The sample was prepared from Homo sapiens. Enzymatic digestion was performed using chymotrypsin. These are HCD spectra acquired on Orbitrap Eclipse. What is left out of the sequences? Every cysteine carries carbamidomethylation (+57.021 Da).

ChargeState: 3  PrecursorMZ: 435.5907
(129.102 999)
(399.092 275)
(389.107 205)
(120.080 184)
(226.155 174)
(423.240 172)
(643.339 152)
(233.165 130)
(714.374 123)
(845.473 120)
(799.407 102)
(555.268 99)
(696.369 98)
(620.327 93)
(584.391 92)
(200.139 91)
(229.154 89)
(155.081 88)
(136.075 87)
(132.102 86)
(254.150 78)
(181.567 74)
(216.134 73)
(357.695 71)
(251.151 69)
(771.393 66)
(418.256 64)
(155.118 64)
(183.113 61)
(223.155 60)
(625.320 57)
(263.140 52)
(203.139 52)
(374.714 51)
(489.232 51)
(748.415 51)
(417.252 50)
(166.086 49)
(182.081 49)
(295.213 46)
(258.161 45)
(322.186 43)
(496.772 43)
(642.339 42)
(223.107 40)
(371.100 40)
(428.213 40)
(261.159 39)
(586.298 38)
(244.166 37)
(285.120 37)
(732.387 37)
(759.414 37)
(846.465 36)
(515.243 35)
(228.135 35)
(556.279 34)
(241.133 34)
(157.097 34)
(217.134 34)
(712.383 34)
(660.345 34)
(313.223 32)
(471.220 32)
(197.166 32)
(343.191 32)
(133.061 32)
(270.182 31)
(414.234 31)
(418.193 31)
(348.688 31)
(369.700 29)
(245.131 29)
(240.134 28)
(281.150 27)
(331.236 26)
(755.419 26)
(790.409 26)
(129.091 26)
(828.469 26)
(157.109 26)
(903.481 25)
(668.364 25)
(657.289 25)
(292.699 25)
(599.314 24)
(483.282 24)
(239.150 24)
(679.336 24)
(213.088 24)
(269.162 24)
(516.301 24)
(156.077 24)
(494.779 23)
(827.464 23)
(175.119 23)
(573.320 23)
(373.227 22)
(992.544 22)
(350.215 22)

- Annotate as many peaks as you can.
  120.080 = imm(F); 132.102 = y1+; 183.113 = b2-NH3+; 200.139 = b2+; 203.139 = y2+; 295.213 = b3-H2O+; 313.223 = b3+; 331.236 = y3+; 374.714 = y7++; 414.234 = y8-H2O++; 423.240 = y8++; 496.772 = y9++; 620.327 = y6+; 748.415 = y7+; 827.464 = y8-H2O+; 845.473 = y8+; 992.544 = y9+

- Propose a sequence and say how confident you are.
  1. AKLFPKSDSKAL | 0.99